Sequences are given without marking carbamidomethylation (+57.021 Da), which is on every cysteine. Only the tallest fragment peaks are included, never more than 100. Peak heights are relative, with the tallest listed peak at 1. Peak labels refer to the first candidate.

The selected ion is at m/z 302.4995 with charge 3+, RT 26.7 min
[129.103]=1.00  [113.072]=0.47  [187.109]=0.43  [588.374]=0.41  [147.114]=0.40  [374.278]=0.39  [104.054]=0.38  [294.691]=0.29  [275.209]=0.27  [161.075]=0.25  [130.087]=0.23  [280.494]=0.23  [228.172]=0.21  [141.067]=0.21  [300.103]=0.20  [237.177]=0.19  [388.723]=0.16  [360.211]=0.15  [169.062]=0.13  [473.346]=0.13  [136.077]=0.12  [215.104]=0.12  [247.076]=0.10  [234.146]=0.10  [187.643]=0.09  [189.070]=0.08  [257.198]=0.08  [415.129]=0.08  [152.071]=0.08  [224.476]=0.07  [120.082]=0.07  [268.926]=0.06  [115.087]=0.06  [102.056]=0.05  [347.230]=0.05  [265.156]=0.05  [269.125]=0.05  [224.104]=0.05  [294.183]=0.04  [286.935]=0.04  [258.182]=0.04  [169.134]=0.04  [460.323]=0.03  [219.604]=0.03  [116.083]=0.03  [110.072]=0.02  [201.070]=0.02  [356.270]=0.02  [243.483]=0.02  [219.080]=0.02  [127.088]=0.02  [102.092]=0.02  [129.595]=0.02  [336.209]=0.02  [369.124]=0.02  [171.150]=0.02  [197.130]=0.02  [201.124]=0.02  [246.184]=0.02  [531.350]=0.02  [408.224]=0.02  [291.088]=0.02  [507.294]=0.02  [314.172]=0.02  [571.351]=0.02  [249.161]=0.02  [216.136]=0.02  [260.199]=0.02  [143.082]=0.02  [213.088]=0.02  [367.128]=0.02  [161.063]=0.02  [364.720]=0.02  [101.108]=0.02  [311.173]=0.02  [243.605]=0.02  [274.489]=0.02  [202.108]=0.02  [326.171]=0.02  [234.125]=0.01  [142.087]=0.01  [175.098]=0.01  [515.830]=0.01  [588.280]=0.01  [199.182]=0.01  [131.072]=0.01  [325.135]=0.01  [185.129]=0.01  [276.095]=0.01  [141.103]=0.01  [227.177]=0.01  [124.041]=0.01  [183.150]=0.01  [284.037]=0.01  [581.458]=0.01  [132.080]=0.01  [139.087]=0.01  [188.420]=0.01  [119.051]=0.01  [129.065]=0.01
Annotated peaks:
  101.108 immonium K
  102.056 a1+
  104.054 immonium M
  129.103 y1-H2O+
  129.595 y2-NH3++
  130.087 y1-NH3+
  147.114 y1+
  161.075 GM-CO internal
  169.062 b2-H2O+
  187.109 DV-CO internal
  187.643 y3++
  189.070 GM internal
  215.104 DV internal
  219.080 MD-CO internal
  228.172 VK internal
  237.177 y4++
  247.076 MD internal
  257.198 y2-H2O+
  258.182 y2-NH3+
  275.209 y2+
  294.691 y5++
  300.103 b3-H2O+
  314.172 DVV internal
  356.270 y3-H2O+
  360.211 y6++
  374.278 y3+
  388.723 y7++
  415.129 b4-H2O+
  473.346 y4+
  571.351 y5-NH3+
  588.374 y5+
Leading candidate: EGMDVVKK
Confidence: 99%
Mods: none
Molecular formula: C38H68N10O13S
Calculated monoisotopic mass: 904.4688 Da
Intensity explained: 69%
Cleavages seen: 7 of 7
Source protein: Peptidyl-prolyl cis-trans isomerase F, mitochondrial (PPIF, P30405)
Protein positions: 176-183
Protein's organism: Homo sapiens
Residues the ladder does not order: none

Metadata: The material is from Homo sapiens. The peptides come from proteins digested with trypsin. These are HCD spectra.